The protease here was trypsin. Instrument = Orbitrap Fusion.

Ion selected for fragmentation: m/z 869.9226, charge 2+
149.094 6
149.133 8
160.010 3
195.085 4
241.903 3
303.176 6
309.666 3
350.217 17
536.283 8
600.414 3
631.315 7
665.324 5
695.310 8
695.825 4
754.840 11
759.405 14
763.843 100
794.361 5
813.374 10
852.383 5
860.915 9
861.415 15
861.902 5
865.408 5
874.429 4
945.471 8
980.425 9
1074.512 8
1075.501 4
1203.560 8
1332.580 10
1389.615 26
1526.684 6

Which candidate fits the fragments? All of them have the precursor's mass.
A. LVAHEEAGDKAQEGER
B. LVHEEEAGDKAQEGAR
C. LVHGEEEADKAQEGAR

C.

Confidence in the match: 99%
Ions assigned: 303.176 = y3; 631.315 = y6; 759.405 = y7; 874.429 = y8; 945.471 = y9; 1074.512 = y10; 1203.560 = y11; 1332.580 = y12; 1389.615 = y13; 695.310 = y13^2; 1526.684 = y14; 763.843 = y14^2; 813.374 = y15^2; 350.217 = b3; 536.283 = b5; 665.324 = b6; 794.361 = b7; 865.408 = b8; 980.425 = b9; 754.840 = y14-18^2; 860.915 = p-18^2; 861.415 = p-17^2; 195.085 = HG internal